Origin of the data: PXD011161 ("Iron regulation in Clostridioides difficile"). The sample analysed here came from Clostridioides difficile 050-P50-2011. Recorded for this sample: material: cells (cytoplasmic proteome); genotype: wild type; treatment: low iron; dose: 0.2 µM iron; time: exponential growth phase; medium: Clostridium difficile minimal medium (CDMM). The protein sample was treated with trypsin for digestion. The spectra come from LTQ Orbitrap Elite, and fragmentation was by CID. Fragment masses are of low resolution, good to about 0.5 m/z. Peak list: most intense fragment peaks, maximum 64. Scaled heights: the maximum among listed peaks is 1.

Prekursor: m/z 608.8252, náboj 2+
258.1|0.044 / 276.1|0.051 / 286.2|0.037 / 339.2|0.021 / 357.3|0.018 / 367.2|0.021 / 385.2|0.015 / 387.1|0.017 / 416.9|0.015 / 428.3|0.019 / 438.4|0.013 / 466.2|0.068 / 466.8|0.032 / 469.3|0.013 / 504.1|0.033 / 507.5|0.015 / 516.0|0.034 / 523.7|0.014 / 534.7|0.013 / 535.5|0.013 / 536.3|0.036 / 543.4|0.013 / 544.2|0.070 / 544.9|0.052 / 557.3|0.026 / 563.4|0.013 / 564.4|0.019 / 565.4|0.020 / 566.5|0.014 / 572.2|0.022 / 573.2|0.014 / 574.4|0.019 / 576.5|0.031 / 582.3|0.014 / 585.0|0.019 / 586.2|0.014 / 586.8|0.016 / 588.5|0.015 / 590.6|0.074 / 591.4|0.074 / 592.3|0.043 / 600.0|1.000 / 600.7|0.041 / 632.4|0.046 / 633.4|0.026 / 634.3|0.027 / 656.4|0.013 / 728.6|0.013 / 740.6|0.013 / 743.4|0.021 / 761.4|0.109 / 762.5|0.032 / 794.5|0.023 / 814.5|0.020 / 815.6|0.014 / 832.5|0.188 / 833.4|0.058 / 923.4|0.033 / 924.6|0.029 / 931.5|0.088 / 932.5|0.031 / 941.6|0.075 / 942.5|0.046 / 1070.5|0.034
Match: EGVVAEKVEEK [99%]
Theoretical neutral mass: 1215.6347 Da; Mass error: +1.0 ppm; Share of listed intensity explained: 64%; Cleavages seen: 7 of 10; Precursor neutral mass: 1215.636 Da; Order not shown by the fragments: E1-G2, K7-E9
Annotation:
* 276.1 = y2
* 286.2 = b3
* 367.2 = b4-H2O
* 516.0 = y9^2
* 557.3 = a6
* 600.0 = precursor-H2O^2
* 632.4 = y5
* 743.4 = y6-H2O
* 761.4 = y6
* 762.5 = y6 iso1
* 794.5 = b8-H2O
* 814.5 = y7-H2O
* 832.5 = y7
* 833.4 = y7 iso1
* 923.4 = b9-H2O
* 931.5 = y8
* 932.5 = y8 iso1
* 941.6 = b9
* 942.5 = b9 iso1
* 1070.5 = b10